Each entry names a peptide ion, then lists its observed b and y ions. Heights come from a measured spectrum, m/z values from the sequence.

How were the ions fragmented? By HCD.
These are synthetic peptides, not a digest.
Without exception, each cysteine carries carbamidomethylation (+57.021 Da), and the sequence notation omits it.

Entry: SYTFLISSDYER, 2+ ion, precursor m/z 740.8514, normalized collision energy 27
756.316(100%) [y6]
869.400(95%) [y7]
982.484(48%) [y8]
669.284(32%) [y5]
1129.552(29%) [y9]
1230.600(21%) [y10]
352.150(20%) [b3]
251.103(18%) [b2]
612.303(17%) [b5]
467.225(14%) [y3]

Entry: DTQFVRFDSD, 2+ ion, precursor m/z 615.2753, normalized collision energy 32
885.410(100%) [y7]
738.342(63%) [y6]
639.273(51%) [y5]
221.077(35%) [y2]
1013.469(28%) [y8]
217.082(27%) [b2]
345.140(23%) [b3]
134.045(16%) [y1]
1009.474(16%) [b8]
492.209(12%) [b4]
747.378(10%) [b6]
894.447(5%) [b7]
483.172(3%) [y4]
336.104(2%) [y3]
507.238(2%) [y8++]
1096.506(2%) [b9]
591.277(1%) [b5]

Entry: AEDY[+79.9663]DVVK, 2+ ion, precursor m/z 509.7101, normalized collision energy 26
818.333(100%) [y6]
201.087(35%) [b2]
147.113(13%) [y1]
703.306(12%) [y5]
474.192(11%) [y7++]
246.181(6%) [y2]
947.376(6%) [y7]
316.114(4%) [b3]
345.250(4%) [y3]
674.171(3%) [b5]
773.239(3%) [b6]
460.277(2%) [y4]
409.670(1%) [y6++]
872.307(1%) [b7]

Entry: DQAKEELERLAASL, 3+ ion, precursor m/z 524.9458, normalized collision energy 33
132.102(100%) [y1]
219.134(71%) [y2]
244.093(69%) [b2]
677.852(57%) [b12++]
642.333(48%) [b11++]
721.368(39%) [b13++]
550.273(23%) [b9++]
315.130(22%) [b3]
606.815(21%) [b10++]
665.372(8%) [y12++]
701.310(7%) [b6]
572.267(6%) [b5]
759.436(6%) [y7]
290.171(3%) [y3]
629.854(3%) [y11++]
630.393(3%) [y6]
443.225(2%) [b4]
814.394(2%) [b7]
1130.605(2%) [y10]
351.159(1%) [b6++]
872.520(1%) [y8]

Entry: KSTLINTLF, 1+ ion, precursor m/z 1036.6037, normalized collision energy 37
430.266(100%) [b4]
543.350(85%) [b5]
216.134(49%) [b2]
317.182(36%) [b3]
166.086(24%) [y1]
657.393(20%) [b6]
758.441(16%) [b7]
279.170(12%) [y2]

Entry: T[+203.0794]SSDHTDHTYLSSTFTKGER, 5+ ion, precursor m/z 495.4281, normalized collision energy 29
563.299(100%) [y10++]
506.757(99%) [y9++]
361.183(78%) [y3]
694.656(77%) [y18+++]
489.278(71%) [y4]
644.830(58%) [y11++]
590.326(57%) [y5]
723.666(44%) [y19+++]
723.991(41%) [b18+++]
1012.506(40%) [y9]
737.394(37%) [y6]
627.303(33%) [y16+++]
463.241(29%) [y8++]
369.201(27%) [y6++]
175.119(24%) [y1]
925.474(20%) [y8]
295.666(17%) [y5++]
838.442(17%) [y7]
419.725(16%) [y7++]
509.591(9%) [y13+++]
581.616(8%) [y15+++]
665.645(8%) [y17+++]
821.397(8%) [y14++]
245.143(7%) [y4++]

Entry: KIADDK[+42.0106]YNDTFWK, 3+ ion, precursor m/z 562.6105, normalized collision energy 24
713.383(100%) [b6]
810.378(92%) [y6]
696.335(51%) [y5]
973.441(41%) [y7]
333.192(28%) [y2]
581.308(28%) [y4]
357.195(22%) [b6++]
147.113(21%) [y1]
876.446(19%) [b7]
480.261(17%) [y3]
543.277(13%) [b5]
487.224(12%) [y7++]
428.250(10%) [b4]
313.223(8%) [b3]
553.262(8%) [b9++]
603.786(8%) [b10++]
405.693(6%) [y6++]
242.186(5%) [b2]
1353.632(5%) [b11]
495.748(4%) [b8++]
572.277(4%) [y8++]
438.727(3%) [b7++]
629.791(2%) [y9++]
990.489(2%) [b8]
1206.564(2%) [b10]

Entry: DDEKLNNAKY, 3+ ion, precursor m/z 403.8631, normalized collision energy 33
182.081(100%) [y1]
310.176(80%) [y2]
381.213(44%) [y3]
231.061(34%) [b2]
495.256(29%) [y4]
722.383(29%) [y6]
609.299(22%) [y5]
425.743(17%) [y7++]
601.283(14%) [b5]
850.478(8%) [y7]
715.326(7%) [b6]
360.104(5%) [b3]

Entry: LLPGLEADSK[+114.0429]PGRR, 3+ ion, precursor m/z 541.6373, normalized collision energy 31
698.868(100%) [y12++]
650.342(40%) [y11++]
407.736(14%) [y6++]
621.831(12%) [y10++]
565.289(11%) [y9++]
500.768(8%) [y8++]
227.175(6%) [b2]
814.464(3%) [y6]
175.119(2%) [y1]
465.249(2%) [y7++]
485.294(1%) [y4]
755.410(1%) [y13++]